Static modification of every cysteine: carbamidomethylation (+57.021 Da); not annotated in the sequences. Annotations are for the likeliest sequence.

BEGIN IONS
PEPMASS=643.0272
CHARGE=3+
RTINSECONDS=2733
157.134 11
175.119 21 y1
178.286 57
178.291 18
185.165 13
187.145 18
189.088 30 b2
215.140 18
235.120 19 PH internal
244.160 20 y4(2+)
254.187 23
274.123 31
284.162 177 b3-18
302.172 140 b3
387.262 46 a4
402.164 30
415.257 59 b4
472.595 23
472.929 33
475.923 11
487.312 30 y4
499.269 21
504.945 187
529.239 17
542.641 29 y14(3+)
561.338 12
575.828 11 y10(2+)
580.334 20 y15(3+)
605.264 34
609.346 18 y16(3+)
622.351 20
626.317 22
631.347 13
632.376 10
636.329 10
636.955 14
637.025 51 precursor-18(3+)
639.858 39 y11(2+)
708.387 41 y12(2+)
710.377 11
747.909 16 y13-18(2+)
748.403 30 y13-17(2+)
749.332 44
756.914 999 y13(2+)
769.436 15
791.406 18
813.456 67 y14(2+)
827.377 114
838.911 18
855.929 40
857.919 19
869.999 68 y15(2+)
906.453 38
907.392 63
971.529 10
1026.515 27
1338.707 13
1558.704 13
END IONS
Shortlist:
1. TSLIPHQLNIAHDVGRR (prob. 99%)
PTMs: none | Mass error: +2.6 ppm | Share of listed intensity explained: 64% | Backbone bonds with an ion: 9 of 16 | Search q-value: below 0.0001 | Protein: RNA polymerase-associated protein RapA (rapA, P60241) | Protein's organism: Escherichia coli

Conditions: The sample comes from Escherichia coli. Conditions of this sample: fraction: peptide SEC fraction 10. The peptides come from proteins digested with trypsin. Acquired on Orbitrap Fusion Lumos with HCD.